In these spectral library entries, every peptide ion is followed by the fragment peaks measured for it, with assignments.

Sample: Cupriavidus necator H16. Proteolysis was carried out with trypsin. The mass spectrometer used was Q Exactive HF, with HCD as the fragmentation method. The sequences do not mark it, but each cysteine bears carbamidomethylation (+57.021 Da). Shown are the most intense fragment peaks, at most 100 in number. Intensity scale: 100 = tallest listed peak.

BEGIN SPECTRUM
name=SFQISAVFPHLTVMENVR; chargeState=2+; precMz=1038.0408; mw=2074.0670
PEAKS
175.119 : 4 <y1>
197.129 : 2
201.087 : 4
201.124 : 3 <IS internal>
207.113 : 10 <a2>
214.155 : 1 <QI-CO internal>
235.107 : 9 <b2>
235.119 : 3 <PH internal>
242.150 : 5 <QI internal>
251.150 : 1 <HL internal>
252.134 : 2
258.145 : 1 <SAV internal>
260.106 : 2
272.124 : 3
276.134 : 4 <FQ internal>
286.139 : 1
311.170 : 1 <QIS-H2O internal>
312.155 : 1
329.182 : 1 <QIS internal>
343.161 : 1 <ENV internal>
345.156 : 2 <b3-H2O>
363.166 : 35 <b3>
365.180 : 1
371.229 : 1 <ISAV internal>
375.166 : 3
388.230 : 6 <y3>
405.177 : 1
417.215 : 1
432.188 : 1
448.255 : 1 <a4>
458.240 : 3 <b4-H2O>
474.235 : 1
476.250 : 9 <b4>
482.263 : 1
486.197 : 3
499.289 : 2
503.225 : 9
510.237 : 1
517.273 : 4 <y4>
521.236 : 1
545.273 : 3 <b5-H2O>
549.791 : 5 <y9++>
563.279 : 4 <b5>
598.314 : 10 <y10++>
602.292 : 1
616.309 : 15 <b6-H2O>
620.306 : 3
634.321 : 9 <b6>
639.322 : 1
648.314 : 7 <y5>
671.852 : 6 <y11++>
681.669 : 2
705.397 : 1 <a7>
715.377 : 6 <b7-H2O>
733.387 : 9 <b7>
740.394 : 3
747.379 : 5 <y6>
756.904 : 3 <y13++>
767.370 : 1
800.421 : 6 <y14++>
835.438 : 1
848.431 : 13 <y7>
856.960 : 4 <y15++>
862.441 : 1 <b8-H2O>
877.414 : 1
880.450 : 4 <b8>
912.480 : 3 <y16-NH3++>
912.983 : 4 <y16-NH3++ isotope>
921.490 : 4
961.515 : 9 <y8>
1021.518 : 1
1029.033 : 3 <parent-H2O++>
1029.539 : 6 <parent-H2O++ isotope>
1098.571 : 7 <y9>
1114.564 : 1 <b10>
1149.583 : 3
1151.595 : 1
1173.264 : 4
1173.600 : 1
1178.605 : 3 <y10-NH3>
1189.956 : 1
1194.620 : 1
1194.941 : 1
1195.625 : 100 <y10>
1199.605 : 3
1210.957 : 3
1227.656 : 3 <b11>
1232.285 : 1
1232.626 : 1
1248.661 : 1
1325.678 : 3 <y11-NH3>
1342.694 : 58 <y11>
1441.763 : 22 <y12>
1458.772 : 3
1479.764 : 1
1512.801 : 14 <y13>
1538.808 : 3
1582.805 : 1 <y14-NH3>
1599.832 : 31 <y14>
1712.912 : 9 <y15>
END SPECTRUM
Confidence: 99%